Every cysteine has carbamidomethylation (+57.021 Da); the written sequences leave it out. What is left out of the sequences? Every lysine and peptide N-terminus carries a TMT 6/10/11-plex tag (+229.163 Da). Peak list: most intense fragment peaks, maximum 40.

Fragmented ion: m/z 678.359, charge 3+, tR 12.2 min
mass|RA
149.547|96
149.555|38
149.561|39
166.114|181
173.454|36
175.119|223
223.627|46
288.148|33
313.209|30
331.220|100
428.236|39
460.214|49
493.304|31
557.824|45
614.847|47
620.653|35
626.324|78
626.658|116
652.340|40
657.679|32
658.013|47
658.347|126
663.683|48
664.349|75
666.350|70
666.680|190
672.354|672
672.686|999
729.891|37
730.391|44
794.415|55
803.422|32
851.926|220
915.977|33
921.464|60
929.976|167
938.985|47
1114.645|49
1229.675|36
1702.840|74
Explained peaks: y1 (175.119); y2 (331.220); y2²⁺ (166.114); y3²⁺ (223.627); y4²⁺ (288.148); y7²⁺ (460.214); b7²⁺ (493.304); b8 (1114.645); b8²⁺ (557.824); b9²⁺ (614.847); b11²⁺ (729.891); b12²⁺ (794.415); b13 (1702.840); b13²⁺ (851.926); b14²⁺ (929.976); y2-H2O (313.209); y3-H2O (428.236); b14-NH3²⁺ (921.464); prec-H2O³⁺ (672.354); prec-NH3³⁺ (672.686); b11²⁺ iso1 (730.391)
Rank 1: RLQSIGTENTEEN(deam)RR
Estimated confidence: 99%
Modified residues: deamidation on N13
Theoretical neutral mass: 2032.0500 Da
Intensity explained: 73%
Bonds covered: 7 of 14
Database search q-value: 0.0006
Protein match: Fructose-bisphosphate aldolase A (ALDOA, P04075)
Residues: 43-57
Taxon: Homo sapiens
Observed mass: 2032.055 Da
Residues the ladder does not order: R1-T7, T10-E11

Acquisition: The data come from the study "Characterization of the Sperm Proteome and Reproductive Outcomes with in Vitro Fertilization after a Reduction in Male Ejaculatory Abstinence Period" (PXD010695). Sample: Homo sapiens. Experimental condition: material: sperm from semen; clinical group: normal. Protein digestion was performed with trypsin. The instrument in this experiment was Orbitrap Fusion; ions were fragmented by HCD.